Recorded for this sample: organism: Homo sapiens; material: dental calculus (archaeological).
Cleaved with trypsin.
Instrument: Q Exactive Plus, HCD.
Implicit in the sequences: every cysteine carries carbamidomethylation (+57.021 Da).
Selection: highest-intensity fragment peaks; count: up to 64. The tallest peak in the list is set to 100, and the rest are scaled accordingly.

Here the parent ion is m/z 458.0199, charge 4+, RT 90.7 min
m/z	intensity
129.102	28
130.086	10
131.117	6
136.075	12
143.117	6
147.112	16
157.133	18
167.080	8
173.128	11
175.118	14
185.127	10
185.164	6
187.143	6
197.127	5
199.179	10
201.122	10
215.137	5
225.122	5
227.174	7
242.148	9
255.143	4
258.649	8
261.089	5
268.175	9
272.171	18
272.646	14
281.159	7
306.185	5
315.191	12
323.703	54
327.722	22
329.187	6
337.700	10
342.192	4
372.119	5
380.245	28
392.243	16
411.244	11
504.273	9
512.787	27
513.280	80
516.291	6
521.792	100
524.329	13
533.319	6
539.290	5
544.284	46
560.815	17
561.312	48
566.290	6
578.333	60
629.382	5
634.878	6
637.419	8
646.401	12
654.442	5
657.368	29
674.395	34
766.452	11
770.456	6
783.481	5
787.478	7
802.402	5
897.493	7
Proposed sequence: KRFEILQMELLRPR
Assignment confidence: 0.99
PTMs: none; Chemical formula: C82H141N25O20S; Theoretical neutral mass: 1828.0505 Da; Error: -0.0 ppm; Share of listed intensity explained: 66%; Bonds covered: 7 of 13; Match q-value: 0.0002; Observed mass: 1828.050 Da; Stretches of unproven order: K1-E4, Q7-M8, L10-R12
Peak annotations: 175.118 [y1], 199.179 [int(IL-28)], 227.174 [int(IL)], 242.148 [int(LQ)], 255.143 [y2-17], 261.089 [int(ME)], 268.175 [b2-17], 272.171 [y2], 272.646 [b4-17^2], 281.159 [b4^2], 327.722 [y5^2], 329.187 [b5-17^2], 337.700 [b5^2], 392.243 [y6^2], 411.244 [y3-17], 512.787 [y8-18^2], 513.280 [y8-17^2], 521.792 [y8^2], 524.329 [y4-17], 533.319 [a4], 544.284 [b4-17], 561.312 [b4], 578.333 [y9^2], 634.878 [y10^2], 646.401 [a5], 654.442 [y5], 657.368 [b5-17], 674.395 [b5], 766.452 [y6-17], 770.456 [b6-17], 783.481 [y6], 787.478 [b6], 897.493 [y7-17]